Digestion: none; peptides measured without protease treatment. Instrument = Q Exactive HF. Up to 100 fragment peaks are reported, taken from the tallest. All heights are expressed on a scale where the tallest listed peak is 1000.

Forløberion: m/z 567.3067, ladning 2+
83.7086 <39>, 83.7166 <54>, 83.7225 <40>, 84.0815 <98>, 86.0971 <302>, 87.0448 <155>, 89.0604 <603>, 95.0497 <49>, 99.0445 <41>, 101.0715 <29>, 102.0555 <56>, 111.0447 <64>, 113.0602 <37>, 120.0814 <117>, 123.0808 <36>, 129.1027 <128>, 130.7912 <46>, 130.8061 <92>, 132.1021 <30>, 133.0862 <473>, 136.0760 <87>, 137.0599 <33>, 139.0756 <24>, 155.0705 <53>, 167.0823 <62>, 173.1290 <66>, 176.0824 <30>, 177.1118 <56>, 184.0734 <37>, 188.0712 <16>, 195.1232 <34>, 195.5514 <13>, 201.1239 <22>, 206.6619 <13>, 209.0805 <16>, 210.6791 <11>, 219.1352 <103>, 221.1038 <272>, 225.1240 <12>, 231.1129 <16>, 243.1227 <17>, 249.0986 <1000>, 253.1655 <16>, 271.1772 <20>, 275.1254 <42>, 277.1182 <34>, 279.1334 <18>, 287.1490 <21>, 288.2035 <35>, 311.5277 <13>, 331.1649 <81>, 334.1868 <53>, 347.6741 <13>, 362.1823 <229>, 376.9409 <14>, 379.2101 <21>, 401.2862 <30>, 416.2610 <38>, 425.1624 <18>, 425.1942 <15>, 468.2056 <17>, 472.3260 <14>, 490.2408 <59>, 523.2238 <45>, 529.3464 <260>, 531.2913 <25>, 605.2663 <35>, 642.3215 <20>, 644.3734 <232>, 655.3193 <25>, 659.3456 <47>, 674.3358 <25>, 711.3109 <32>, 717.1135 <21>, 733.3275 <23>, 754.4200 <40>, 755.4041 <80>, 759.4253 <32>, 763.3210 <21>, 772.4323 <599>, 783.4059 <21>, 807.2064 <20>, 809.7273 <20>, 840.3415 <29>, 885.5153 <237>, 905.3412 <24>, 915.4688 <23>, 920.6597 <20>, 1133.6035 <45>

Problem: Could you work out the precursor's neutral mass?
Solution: 1132.599 Da, the result of (m/z minus 1.00728) times 2.

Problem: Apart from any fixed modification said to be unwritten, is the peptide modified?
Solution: Yes, namely cyclisation to pyroglutamate on the N-terminus.

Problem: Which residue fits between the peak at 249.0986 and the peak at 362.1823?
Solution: The observed gap, 113.0837, agrees with the residue mass of leucine or isoleucine (L/I), 113.0841.

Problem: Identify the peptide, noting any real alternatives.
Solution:
1. (pyro)-QHIQDGALRL | 0.99

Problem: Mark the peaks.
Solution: 86.0971: Imm-L/I; 101.0715: Imm-Q; 132.1021: y1; 221.1038: a2; 249.0986: b2; 271.1772: y2-17; 288.2035: y2; 334.1868: a3; 362.1823: b3; 379.2101: internal-HIQ; 401.2862: y3; 472.3260: y4; 490.2408: b4; 529.3464: y5; 605.2663: b5; 644.3734: y6; 733.3275: b7; 754.4200: y7-18; 755.4041: y7-17; 772.4323: y7; 885.5153: y8; 1133.6035: p

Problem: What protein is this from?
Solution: Mannosyl-oligosaccharide glucosidase (MOGS, Q13724), residues 159 to 168.

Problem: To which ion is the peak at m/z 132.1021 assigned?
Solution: The peak at m/z 132.1021 is the ion y1, which here means the last residue (L), charge 1+.